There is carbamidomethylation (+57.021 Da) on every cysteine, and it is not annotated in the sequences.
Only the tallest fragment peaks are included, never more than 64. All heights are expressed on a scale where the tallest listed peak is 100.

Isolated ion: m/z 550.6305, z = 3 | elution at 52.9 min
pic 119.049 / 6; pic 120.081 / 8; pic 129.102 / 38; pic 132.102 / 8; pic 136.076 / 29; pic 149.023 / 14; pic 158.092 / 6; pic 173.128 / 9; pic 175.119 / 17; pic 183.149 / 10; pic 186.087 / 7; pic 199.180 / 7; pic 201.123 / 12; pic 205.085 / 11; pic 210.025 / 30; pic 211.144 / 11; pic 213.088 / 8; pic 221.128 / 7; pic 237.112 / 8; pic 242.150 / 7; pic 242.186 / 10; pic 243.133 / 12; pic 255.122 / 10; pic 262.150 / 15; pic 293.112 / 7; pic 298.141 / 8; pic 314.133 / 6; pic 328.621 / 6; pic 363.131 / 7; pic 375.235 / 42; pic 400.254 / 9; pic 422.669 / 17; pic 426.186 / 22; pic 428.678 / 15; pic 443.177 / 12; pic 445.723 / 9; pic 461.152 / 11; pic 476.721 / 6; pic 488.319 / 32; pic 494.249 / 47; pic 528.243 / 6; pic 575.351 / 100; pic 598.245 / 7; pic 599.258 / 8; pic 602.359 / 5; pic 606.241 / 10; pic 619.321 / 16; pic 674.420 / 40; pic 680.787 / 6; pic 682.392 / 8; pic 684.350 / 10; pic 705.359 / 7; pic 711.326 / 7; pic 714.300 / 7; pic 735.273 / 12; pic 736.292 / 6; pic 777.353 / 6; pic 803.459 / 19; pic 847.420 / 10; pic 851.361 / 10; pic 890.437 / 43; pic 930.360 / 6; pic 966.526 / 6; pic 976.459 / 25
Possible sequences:
- LKPDTEYEVSLISR 99%
Modifications: none; Chemical formula: C73H120N18O25; Bond coverage: 9 of 13; From protein: Tenascin (TNC, P24821); Species: Homo sapiens; Measured neutral mass: 1648.870 Da
Identified fragments: 175.119 y1, 262.150 y2, 375.235 y3, 488.319 y4, 575.351 y5, 674.420 y6, 803.459 y7, 966.526 y8, 242.186 b2, 684.350 b6, 847.420 b7, 976.459 b8, 158.092 y1-NH3, 314.133 PDT internal, 443.177 PDTE internal, 606.241 PDTEY internal, 136.076 Y immonium

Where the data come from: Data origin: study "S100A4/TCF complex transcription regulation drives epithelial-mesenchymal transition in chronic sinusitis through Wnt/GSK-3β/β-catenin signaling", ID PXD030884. Taxonomy: Homo sapiens. Experimental condition: material: nasal mucosa tissue; clinical group: chronic rhinosinusitis. Protease for the digest: trypsin. Run on Q Exactive HF, fragmented with HCD.